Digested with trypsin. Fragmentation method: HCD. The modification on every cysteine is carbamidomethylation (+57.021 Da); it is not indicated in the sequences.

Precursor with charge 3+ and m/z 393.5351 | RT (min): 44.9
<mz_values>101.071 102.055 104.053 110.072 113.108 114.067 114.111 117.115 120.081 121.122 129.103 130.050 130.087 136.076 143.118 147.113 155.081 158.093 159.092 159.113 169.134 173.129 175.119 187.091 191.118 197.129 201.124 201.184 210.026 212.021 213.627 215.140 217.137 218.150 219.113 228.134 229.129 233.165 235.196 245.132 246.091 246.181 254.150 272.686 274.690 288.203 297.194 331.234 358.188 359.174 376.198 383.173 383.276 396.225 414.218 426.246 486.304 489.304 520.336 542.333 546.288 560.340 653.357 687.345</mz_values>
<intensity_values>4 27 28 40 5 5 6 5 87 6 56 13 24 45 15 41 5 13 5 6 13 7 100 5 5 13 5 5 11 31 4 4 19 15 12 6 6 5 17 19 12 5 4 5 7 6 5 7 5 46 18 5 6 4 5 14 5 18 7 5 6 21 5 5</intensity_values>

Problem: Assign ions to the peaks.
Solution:
  102.055 Imm-E
  104.053 Imm-M
  129.103 y1-H2O
  130.087 y1-NH3
  147.113 y1
  201.124 y2-NH3
  217.137 a2
  218.150 y2
  245.132 b2
  331.234 y3
  359.174 b3
  489.304 y5
  542.333 y6-H2O
  560.340 y6

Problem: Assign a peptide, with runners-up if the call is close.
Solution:
  IMNMEAGTLAK, high

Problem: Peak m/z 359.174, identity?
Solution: Ion: b3. m/z: 359.174. Corresponds to the first 3 residues (IMN), charge 1+.

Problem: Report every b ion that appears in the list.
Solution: b2 and b3.